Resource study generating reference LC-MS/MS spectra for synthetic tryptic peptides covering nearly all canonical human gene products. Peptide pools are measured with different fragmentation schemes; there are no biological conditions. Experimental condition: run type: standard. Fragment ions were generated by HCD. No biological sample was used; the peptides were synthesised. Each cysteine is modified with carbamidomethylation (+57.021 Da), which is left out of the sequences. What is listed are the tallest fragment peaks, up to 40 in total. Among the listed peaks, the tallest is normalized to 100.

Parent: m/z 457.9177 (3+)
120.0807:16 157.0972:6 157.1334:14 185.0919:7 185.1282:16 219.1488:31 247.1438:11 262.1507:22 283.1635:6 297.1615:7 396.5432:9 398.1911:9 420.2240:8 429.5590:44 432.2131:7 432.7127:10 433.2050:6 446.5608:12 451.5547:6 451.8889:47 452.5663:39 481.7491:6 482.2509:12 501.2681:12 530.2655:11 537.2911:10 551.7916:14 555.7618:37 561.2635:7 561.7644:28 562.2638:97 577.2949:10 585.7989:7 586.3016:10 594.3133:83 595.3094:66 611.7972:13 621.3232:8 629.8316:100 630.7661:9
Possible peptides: {"IANCSKIHLSTK": "90%"}
Chemical formula: C58H102N18O18S
Bonds covered: 3 of 11
Observed mass: 1370.731 Da
Labelled peaks: 537.2911: y9 2+, 594.3133: y10 2+, 396.5432: y10 3+, 629.8316: y11 2+, 420.2240: y11 3+, 185.1282: b2, 585.7989: y10-NH3 2+, 621.3232: y11-NH3 2+, 157.1334: a2